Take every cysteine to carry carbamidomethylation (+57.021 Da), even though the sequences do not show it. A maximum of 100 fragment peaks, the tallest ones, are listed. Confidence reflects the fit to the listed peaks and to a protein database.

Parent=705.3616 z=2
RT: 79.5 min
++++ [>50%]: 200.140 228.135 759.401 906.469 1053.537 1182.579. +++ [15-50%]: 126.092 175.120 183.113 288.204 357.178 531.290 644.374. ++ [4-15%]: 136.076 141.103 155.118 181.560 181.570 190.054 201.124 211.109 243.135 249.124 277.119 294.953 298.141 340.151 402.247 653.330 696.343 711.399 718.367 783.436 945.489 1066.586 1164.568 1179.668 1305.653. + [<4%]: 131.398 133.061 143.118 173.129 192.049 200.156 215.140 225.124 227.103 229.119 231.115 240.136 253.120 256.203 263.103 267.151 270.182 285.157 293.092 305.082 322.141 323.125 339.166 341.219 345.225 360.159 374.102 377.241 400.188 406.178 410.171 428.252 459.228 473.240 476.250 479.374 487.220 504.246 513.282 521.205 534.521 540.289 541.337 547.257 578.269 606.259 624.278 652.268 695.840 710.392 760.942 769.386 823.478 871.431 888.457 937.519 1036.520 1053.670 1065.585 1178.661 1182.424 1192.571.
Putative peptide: NLEFFDIENIR (99%)
Calculated mass: 1408.6987 Da; Precursor mass error: +7.1 ppm; Explained intensity: 72%; Cleavages seen: 9 of 10; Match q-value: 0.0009; Protein: Clathrin coat assembly protein AP180A (YAP1801, P38856); Species: Saccharomyces cerevisiae; Residues the ladder does not order: N1-L2
Fragment ions: 175.120 y1, 200.140 a2, 201.124 internal DI-CO, 211.109 b2-NH3, 215.140 internal LE-CO, 225.124 internal LE-H2O, 228.135 b2, 229.119 internal DI, 243.135 internal LE, 249.124 internal EF-CO, 263.103 internal FD, 277.119 internal EF, 288.204 y2, 339.166 b3-H2O, 340.151 b3-NH3, 357.178 b3, 402.247 y3, 410.171 internal FFD, 476.250 a4, 487.220 b4-NH3, 504.246 b4, 513.282 y4-H2O, 531.290 y4, 644.374 y5, 759.401 y6, 888.457 y7-H2O, 906.469 y7, 1036.520 y8-NH3, 1053.537 y8, 1164.568 y9-H2O, 1182.579 y9

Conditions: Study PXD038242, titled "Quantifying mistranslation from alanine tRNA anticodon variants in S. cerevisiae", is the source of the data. Species of origin: Saccharomyces cerevisiae. For digestion, trypsin was used. Fragmentation: HCD; instrument: Orbitrap Eclipse.